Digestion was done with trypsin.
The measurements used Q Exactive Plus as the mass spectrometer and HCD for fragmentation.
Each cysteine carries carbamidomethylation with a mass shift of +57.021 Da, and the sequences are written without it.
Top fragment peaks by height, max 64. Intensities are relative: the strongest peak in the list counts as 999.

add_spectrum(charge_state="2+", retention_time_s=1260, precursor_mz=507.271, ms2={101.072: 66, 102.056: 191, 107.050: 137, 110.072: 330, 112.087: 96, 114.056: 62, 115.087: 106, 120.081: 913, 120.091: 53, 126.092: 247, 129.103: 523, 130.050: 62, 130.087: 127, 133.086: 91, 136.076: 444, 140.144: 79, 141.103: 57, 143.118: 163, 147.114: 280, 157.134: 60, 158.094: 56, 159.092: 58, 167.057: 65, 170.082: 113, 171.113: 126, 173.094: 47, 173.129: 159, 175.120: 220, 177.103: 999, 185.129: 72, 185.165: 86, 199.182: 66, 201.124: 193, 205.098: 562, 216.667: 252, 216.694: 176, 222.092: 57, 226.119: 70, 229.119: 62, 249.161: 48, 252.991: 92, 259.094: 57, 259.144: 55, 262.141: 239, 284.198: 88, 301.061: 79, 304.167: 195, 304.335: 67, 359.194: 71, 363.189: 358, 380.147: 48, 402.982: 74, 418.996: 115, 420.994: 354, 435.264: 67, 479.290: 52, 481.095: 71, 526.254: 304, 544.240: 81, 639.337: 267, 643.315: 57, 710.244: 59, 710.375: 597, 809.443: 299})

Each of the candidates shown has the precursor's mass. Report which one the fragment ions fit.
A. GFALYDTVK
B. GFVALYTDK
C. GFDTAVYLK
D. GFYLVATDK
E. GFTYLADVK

Candidate B, GFVALYTDK. Counting the matched b and y ions gives 3 for A, 9 for B, 3 for C, 5 for D and 3 for E.

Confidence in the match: high
Explained peaks:
F immonium	120.081
y1-H2O	129.103
y1-NH3	130.087
Y immonium	136.076
internal VA-CO	143.118
y1	147.114
internal AL-CO	157.134
internal VA	171.113
a2	177.103
internal AL	185.129
b2	205.098
y2	262.141
internal VAL	284.198
b3	304.167
y3	363.189
internal YTD	380.147
y4	526.254
y5	639.337
y6	710.375
y7	809.443